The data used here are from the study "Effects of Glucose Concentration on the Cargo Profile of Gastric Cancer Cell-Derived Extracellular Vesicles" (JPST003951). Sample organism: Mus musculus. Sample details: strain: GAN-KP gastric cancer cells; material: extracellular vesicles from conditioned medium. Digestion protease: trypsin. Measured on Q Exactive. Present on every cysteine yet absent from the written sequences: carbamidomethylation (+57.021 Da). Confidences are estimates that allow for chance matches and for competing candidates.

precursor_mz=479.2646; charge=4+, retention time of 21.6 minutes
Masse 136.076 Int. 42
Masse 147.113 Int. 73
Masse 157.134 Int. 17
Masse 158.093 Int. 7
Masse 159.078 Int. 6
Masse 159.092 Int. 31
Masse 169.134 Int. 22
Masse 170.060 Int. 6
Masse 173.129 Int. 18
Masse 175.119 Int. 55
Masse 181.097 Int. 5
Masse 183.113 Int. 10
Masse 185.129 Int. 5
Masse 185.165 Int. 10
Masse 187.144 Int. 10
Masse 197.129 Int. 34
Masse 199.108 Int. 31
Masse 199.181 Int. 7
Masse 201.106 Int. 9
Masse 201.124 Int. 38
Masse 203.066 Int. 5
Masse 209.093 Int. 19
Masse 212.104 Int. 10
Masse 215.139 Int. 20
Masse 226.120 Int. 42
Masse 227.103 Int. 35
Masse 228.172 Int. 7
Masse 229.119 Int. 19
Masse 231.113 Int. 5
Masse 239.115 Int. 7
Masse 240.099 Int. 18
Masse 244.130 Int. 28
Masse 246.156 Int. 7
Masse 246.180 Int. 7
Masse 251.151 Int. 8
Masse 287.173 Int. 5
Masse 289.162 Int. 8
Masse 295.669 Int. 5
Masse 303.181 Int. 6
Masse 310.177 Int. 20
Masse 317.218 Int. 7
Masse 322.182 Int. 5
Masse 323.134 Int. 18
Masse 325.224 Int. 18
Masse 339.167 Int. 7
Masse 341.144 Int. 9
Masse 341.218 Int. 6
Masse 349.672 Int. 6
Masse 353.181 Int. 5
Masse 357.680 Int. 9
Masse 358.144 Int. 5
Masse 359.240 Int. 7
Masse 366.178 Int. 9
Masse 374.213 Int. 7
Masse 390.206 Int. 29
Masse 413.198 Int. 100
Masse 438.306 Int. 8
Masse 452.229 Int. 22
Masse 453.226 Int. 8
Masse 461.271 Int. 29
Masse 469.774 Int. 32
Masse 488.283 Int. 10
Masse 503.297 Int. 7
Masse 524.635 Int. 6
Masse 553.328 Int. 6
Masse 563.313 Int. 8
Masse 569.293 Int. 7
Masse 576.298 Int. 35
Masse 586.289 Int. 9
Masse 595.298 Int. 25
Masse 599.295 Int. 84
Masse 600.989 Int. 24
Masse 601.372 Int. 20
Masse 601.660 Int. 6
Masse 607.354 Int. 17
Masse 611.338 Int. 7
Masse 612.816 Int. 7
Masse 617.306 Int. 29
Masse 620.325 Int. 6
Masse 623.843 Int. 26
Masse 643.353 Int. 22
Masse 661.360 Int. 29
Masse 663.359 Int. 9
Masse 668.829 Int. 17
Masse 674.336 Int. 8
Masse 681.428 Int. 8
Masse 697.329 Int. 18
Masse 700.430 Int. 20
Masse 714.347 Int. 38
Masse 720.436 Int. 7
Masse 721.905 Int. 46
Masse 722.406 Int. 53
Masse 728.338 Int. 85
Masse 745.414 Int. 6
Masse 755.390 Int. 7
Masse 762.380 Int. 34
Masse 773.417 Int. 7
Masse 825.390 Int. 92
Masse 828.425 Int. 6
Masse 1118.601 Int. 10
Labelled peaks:
ion	m/z
y1	147.11
y2	246.18
y3	317.22
y5	461.27
y6	576.30
y7	762.38
y11++	623.84
y13++	721.91
y16+++	600.99
b2	229.12
b5	569.29
y2-H2O	228.17
b11-NH3++	661.36
a2	201.12
int KPV	325.22
int PVKI	438.31
int PVKIDK	681.43
imm W	159.09
y13++ M+1	722.41
Suggested sequence: IDDKPVKIDKWDGSAVK
Estimated probability: 99%
Mods: none; Chemical formula: C86H140N22O27; Error: +1.8 ppm; Matched intensity: 26%; Cleavages seen: 11 of 16; Source protein: Signal peptidase complex subunit 2 (Spcs2, Q9CYN2)